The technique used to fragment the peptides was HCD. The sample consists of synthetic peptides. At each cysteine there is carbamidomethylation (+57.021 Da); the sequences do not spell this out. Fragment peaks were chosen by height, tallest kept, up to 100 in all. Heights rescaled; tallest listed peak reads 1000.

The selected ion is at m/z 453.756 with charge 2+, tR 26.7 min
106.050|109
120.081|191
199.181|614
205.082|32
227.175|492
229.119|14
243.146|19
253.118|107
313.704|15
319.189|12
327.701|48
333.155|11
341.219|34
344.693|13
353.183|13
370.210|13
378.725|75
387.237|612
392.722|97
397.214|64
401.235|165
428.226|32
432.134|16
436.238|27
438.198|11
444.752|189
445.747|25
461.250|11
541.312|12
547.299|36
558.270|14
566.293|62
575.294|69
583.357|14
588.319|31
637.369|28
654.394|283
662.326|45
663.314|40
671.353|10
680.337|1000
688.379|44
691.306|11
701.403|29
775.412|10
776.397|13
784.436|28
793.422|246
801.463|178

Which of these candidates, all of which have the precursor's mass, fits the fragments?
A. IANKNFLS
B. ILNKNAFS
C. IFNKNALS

B (ILNKNAFS). Matches among the b and y ions: 8 for A, 14 for B and 7 for C.

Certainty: confident
Identified fragments: 106.050: y1; 120.081: immonium F; 199.181: a2; 227.175: b2; 243.146: int(NK); 253.118: y2; 319.189: b6-NH3++; 327.701: b6++; 333.155: int(NAF); 341.219: b3; 392.722: b7-NH3++; 397.214: y7++; 401.235: b7++; 428.226: int(NKNA); 438.198: y4; 444.752: parent-H2O++; 461.250: int(KNAF); 566.293: y5; 583.357: b5; 637.369: b6-NH3; 654.394: b6; 662.326: y6-H2O; 663.314: y6-NH3; 680.337: y6; 775.412: y7-H2O; 776.397: y7-NH3; 784.436: b7-NH3; 793.422: y7; 801.463: b7